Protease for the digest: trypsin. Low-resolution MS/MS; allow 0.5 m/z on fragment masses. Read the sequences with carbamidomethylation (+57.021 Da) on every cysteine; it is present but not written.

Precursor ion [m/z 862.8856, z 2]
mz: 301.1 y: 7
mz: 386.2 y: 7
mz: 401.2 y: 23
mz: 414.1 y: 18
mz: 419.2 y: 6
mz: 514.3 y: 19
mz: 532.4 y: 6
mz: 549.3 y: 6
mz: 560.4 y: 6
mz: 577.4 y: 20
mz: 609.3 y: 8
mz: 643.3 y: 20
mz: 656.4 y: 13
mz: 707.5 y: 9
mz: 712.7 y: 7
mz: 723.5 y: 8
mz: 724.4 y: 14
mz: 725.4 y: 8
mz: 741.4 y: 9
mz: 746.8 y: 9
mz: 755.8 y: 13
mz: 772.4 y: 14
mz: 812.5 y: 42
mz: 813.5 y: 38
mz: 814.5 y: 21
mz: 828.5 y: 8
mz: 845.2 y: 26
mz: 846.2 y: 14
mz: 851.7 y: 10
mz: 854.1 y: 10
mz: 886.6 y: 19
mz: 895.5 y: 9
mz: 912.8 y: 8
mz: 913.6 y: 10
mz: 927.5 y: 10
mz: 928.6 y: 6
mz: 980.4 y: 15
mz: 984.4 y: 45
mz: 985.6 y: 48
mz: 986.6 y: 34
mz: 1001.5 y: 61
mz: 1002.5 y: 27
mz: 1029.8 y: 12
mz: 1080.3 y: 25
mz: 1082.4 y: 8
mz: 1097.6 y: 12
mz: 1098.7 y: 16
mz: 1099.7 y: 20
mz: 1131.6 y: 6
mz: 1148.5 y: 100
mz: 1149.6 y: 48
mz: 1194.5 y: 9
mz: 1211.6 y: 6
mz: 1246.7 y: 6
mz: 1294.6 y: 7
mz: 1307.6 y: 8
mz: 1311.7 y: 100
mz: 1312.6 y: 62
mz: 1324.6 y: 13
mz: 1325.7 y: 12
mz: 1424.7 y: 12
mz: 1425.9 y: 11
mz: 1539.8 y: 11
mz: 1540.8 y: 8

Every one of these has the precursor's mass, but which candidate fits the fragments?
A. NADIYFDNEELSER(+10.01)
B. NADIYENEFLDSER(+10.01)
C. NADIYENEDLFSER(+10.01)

The answer is A. Ion types: b and y; matched: 19 for A, 12 for B and 12 for C.

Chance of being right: 99%
Annotated peaks:
* 301.1 = b3
* 386.2 = a4
* 401.2 = y3
* 414.1 = b4
* 514.3 = y4
* 549.3 = a5
* 560.4 = b5-NH3
* 577.4 = b5
* 643.3 = y5
* 656.4 = y10++
* 724.4 = b6
* 725.4 = b6 M+1
* 772.4 = y6
* 854.1 = precursor-H2O++
* 886.6 = y7
* 984.4 = y8-NH3
* 1001.5 = y8
* 1002.5 = y8 M+1
* 1082.4 = b9
* 1131.6 = y9-NH3
* 1148.5 = y9
* 1149.6 = y9 M+1
* 1194.5 = b10-NH3
* 1211.6 = b10
* 1294.6 = y10-NH3
* 1307.6 = b11-NH3
* 1311.7 = y10
* 1312.6 = y10 M+1
* 1324.6 = b11
* 1325.7 = b11 M+1
* 1424.7 = y11
* 1539.8 = y12
* 1540.8 = y12 M+1